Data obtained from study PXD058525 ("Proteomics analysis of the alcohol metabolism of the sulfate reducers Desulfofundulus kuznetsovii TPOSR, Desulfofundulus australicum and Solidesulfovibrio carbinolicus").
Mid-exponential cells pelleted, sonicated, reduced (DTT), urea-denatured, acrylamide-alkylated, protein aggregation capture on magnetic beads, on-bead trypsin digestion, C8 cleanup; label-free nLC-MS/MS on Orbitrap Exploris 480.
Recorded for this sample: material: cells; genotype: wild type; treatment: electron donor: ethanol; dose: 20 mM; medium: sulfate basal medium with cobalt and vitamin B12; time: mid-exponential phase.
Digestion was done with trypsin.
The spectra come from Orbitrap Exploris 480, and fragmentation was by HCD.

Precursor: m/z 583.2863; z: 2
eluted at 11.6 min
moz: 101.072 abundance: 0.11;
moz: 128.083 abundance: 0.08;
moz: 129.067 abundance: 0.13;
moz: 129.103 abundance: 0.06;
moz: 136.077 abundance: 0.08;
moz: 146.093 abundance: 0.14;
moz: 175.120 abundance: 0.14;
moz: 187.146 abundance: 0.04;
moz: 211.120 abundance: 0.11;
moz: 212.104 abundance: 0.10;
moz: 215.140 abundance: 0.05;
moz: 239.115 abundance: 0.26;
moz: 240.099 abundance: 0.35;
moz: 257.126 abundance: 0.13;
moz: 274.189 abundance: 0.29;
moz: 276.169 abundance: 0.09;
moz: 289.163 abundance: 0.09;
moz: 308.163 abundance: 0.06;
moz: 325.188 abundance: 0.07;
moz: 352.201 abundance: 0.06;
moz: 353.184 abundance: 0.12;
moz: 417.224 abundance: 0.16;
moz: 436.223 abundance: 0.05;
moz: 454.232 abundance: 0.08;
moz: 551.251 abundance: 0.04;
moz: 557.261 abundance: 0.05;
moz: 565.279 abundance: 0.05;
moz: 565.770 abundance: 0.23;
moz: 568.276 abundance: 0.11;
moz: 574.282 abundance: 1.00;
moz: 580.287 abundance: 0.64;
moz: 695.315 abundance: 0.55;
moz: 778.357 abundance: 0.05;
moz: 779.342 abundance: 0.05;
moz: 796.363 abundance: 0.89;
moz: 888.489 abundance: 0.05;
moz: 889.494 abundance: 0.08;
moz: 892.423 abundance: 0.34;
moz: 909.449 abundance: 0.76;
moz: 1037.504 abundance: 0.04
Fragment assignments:
574.282 → p-H2O++
796.363 → y6+
909.449 → y7+
580.287 → y4+
695.315 → y5+
240.099 → b2-NH3+
892.423 → y7-NH3+
239.115 → b2-H2O+
417.224 → y3+
175.120 → y1+
257.126 → b2+
353.184 → b3-NH3+
101.072 → a1+
568.276 → b5-H2O+
289.163 → y2+
454.232 → b4-NH3+
136.077 → immonium Y
352.201 → b3-H2O+
215.140 → internal LT
778.357 → y6-H2O+
779.342 → y6-NH3+
187.146 → internal LT-CO
1037.504 → y8+
Best match: QQLTDYQNR (99%)
Mods: none; Chemical formula: C48H76N16O18; Monoisotopic mass: 1164.5523 Da; Precursor mass error: +4.9 ppm; Bond coverage: 8 of 8; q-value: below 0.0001; Protein match: ATPase (C3Y92_05965, A0A4P6HI36); Position in protein: 1073-1081; Neutral mass: 1164.558 Da